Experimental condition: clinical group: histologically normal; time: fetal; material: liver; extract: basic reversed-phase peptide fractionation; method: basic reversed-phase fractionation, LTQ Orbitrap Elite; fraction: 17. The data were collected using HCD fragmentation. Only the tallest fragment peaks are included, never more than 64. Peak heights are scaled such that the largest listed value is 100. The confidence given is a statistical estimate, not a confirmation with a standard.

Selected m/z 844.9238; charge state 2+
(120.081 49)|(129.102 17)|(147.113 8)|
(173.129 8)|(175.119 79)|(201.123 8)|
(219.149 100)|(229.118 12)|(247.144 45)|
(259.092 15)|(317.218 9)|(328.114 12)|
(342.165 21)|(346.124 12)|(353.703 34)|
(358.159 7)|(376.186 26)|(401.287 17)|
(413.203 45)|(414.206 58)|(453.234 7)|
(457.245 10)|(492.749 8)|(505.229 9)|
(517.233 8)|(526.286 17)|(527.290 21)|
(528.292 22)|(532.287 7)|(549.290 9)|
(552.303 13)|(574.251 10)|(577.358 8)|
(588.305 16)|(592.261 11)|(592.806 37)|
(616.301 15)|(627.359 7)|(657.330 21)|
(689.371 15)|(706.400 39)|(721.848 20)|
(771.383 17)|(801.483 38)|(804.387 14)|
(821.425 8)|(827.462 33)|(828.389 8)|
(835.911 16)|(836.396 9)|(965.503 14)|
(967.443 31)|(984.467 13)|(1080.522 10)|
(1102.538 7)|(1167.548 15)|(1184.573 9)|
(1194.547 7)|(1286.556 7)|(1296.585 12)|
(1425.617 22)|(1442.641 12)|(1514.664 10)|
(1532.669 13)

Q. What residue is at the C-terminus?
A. Arginine, symbol R.

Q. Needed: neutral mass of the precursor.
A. Mass (neutral) 1687.833 Da, computed as (m/z − 1.00728) × 2.

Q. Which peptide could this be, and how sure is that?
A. FVEESIYDEFVRR (prob. 99%)

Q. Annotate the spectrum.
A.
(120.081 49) imm(F)|(129.102 17) ?|(147.113 8) ?|
(173.129 8) internal SI-CO|(175.119 79) y1+|(201.123 8) internal SI|
(219.149 100) a2+|(229.118 12) internal VE|(247.144 45) b2+|
(259.092 15) internal EE|(317.218 9) ?|(328.114 12) internal EES-H2O|
(342.165 21) ?|(346.124 12) internal EES|(353.703 34) ?|
(358.159 7) internal VEE|(376.186 26) b3+|(401.287 17) ?|
(413.203 45) ?|(414.206 58) ?|(453.234 7) ?|
(457.245 10) ?|(492.749 8) y7++|(505.229 9) b4+|
(517.233 8) ?|(526.286 17) ?|(527.290 21) ?|
(528.292 22) ?|(532.287 7) internal EFVR|(549.290 9) y8++|
(552.303 13) ?|(574.251 10) b5-H2O+|(577.358 8) y4+|
(588.305 16) ?|(592.261 11) b5+|(592.806 37) y9++|
(616.301 15) ?|(627.359 7) ?|(657.330 21) y10++|
(689.371 15) y5-NH3+|(706.400 39) y5+|(721.848 20) y11++|
(771.383 17) y12++|(801.483 38) ?|(804.387 14) ?|
(821.425 8) y6+|(827.462 33) ?|(828.389 8) ?|
(835.911 16) parent-H2O++|(836.396 9) parent-NH3++|(965.503 14) ?|
(967.443 31) ?|(984.467 13) ?|(1080.522 10) ?|
(1102.538 7) ?|(1167.548 15) ?|(1184.573 9) ?|
(1194.547 7) ?|(1286.556 7) ?|(1296.585 12) ?|
(1425.617 22) ?|(1442.641 12) ?|(1514.664 10) ?|
(1532.669 13) ?